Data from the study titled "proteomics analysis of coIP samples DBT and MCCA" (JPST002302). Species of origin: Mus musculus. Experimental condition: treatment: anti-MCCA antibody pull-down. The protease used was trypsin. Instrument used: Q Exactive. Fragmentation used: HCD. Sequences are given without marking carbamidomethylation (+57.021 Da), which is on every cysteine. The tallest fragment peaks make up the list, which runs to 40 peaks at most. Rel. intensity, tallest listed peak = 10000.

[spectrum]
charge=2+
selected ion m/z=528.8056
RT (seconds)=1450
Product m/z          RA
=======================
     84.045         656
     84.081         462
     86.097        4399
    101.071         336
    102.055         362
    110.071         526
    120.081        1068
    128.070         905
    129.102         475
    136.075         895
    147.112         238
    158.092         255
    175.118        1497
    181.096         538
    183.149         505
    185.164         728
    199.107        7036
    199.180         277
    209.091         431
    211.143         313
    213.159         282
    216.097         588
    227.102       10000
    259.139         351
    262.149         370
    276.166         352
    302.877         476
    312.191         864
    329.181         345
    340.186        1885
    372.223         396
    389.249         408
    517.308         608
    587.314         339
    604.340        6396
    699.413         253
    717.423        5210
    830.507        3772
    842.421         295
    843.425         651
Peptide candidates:
* (+26)-EALISQLTR: 85%
Modified residues: an acetaldehyde adduct on the N-terminus
Calculated mass: 1055.5975 Da
Precursor error: -0.8 ppm
Share of listed intensity explained: 85%
Bonds covered: 7 of 8
Measured neutral mass: 1055.597 Da
Residues the ladder does not order: E1-A2
What each peak is: 84.045 is immonium E-H2O, 86.097 is immonium L/I, 101.071 is immonium Q, 102.055 is immonium E, 128.070 is a1, 158.092 is y1-NH3, 175.118 is y1, 199.107 is a2, 209.091 is b2-H2O, 216.097 is internal SQ, 227.102 is b2, 259.139 is y2-NH3, 276.166 is y2, 312.191 is a3, 329.181 is internal ISQ, 340.186 is b3, 372.223 is y3-NH3, 389.249 is y3, 517.308 is y4, 587.314 is y5-NH3, 604.340 is y5, 699.413 is y6-H2O, 717.423 is y6, 830.507 is y7